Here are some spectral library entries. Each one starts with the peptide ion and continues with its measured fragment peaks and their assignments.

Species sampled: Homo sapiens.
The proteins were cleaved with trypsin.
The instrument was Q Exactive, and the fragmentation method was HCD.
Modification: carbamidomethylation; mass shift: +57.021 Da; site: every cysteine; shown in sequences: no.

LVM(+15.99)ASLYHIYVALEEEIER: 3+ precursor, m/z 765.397
101.072=7
102.056=5 immonium E
110.072=42 immonium H
120.081=26
129.103=6
133.086=6
136.076=25 immonium Y
143.119=4 internal VA-CO
147.113=4
157.134=6 internal AL-CO
166.087=7
171.113=6 internal VA
173.129=7 internal SL-CO
175.119=25 y(1)
183.113=4 internal SL-H2O
185.129=6 internal AL
185.165=100 a(2)
187.145=13
191.085=6 internal M(+15.99)A-CO
197.128=4
199.181=5
201.123=7 internal SL
213.160=38 b(2)
215.140=8 internal LE-CO
219.080=11 internal M(+15.99)A
223.156=9 internal HI-CO
243.134=6 internal LE
247.112=5 internal VM(+15.99)
251.151=9 internal HI
254.150=4
288.204=4
301.130=6 internal YH
304.162=5 y(2)
330.130=4
360.196=12 b(3)
401.185=4
409.698=5
414.215=9 internal LYH
417.246=10 y(3)
466.241=12 b(8)++
501.250=5 internal SLYH
546.290=10 y(4)
572.282=6
655.323=4
675.332=18 y(5)
685.371=4
719.322=10
750.892=5 y(12)++
804.375=23 y(6)
832.406=8
917.460=15 y(7)
931.471=5 b(8)
932.476=6 y(15)++
968.003=5 y(16)++
988.497=29 y(8)
1009.519=7 y(17)-CH4SO++
1041.518=6 y(17)++
1042.018=10 y(17)++ isotope
1056.553=4
1087.567=17 y(9)
1250.630=29 y(10)
1363.713=15 y(11)
1500.772=7 y(12)
1501.776=7 y(12) isotope
Match probability: 99%